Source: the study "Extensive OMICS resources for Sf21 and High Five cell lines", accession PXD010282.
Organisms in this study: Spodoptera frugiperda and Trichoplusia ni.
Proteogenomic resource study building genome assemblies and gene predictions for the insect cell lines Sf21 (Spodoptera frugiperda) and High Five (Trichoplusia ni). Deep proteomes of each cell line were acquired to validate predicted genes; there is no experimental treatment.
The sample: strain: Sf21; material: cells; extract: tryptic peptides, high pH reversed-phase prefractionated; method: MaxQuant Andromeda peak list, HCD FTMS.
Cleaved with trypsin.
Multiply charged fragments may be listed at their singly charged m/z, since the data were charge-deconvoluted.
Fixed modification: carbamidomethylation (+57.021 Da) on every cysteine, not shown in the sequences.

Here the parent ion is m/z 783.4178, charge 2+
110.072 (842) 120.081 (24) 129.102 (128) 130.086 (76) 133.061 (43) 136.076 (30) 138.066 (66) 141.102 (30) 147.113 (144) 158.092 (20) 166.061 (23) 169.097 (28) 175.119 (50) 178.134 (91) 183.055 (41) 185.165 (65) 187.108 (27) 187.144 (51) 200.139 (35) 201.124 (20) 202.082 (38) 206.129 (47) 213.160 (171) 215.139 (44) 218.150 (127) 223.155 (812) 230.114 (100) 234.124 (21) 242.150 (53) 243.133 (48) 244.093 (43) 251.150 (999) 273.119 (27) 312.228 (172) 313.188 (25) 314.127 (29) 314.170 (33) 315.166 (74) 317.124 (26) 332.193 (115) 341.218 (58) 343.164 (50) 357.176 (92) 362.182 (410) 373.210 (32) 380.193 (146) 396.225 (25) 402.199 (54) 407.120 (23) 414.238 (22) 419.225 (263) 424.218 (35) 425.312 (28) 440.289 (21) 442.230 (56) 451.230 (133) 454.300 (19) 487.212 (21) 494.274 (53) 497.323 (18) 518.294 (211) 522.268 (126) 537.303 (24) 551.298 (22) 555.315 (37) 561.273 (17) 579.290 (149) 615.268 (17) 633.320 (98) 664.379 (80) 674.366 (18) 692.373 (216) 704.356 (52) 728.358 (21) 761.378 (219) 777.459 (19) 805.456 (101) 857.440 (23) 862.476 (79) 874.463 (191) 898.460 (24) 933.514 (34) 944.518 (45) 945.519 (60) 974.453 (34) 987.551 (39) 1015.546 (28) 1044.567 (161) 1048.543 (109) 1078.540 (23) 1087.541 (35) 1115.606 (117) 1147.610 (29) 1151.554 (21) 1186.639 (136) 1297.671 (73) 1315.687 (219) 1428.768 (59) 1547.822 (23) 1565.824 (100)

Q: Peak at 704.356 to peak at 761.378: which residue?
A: Between the peaks lies a gap of 57.022, matching glycine (G), for which the residue mass is 57.021.

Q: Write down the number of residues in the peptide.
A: The peptide has 16 residues.

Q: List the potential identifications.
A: HLEAAGILGADVSNAK (99%)

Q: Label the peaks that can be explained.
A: 251.150 [b2], 110.072 [H immonium], 223.155 [a2], 362.182 [b3-H2O], 419.225 [y4], 761.378 [y8], 1315.687 [y14], 692.373 [b7], 518.294 [y5], 874.463 [y9], 1044.567 [y11], 579.290 [b6], 380.193 [b3], 147.113 [y1], 1186.639 [y13], 451.230 [b4], 129.102 [y1-H2O], 218.150 [y2], 522.268 [b5], 1115.606 [y12], 332.193 [y3], 1048.543 [b11], 805.456 [b8], 1565.824 [precursor], 633.320 [y6], 357.176 [LGAD internal], 664.379 [a7], 862.476 [b9], 130.086 [y1-NH3], 315.166 [y3-NH3], 1297.671 [y14-H2O], 1428.768 [y15], 341.218 [GILG internal], 402.199 [y4-NH3], 494.274 [y10++], 242.150 [AGI internal], 704.356 [y7], 343.164 [GADV internal], 243.133 [LE internal], 215.139 [LE-CO internal], 244.093 [GAD internal], 987.551 [y10], 202.082 [SN internal], 200.139 [y2-H2O], 933.514 [b10], 314.170 [LEA internal], 1147.610 [b12], 169.097 [VS-H2O internal], 273.119 [SNA internal], 187.108 [VS internal], 313.188 [AAGI internal], 857.440 [y9-NH3], 551.298 [a6], 201.124 [y2-NH3], 777.459 [a8], 674.366 [b7-H2O], 561.273 [b6-H2O]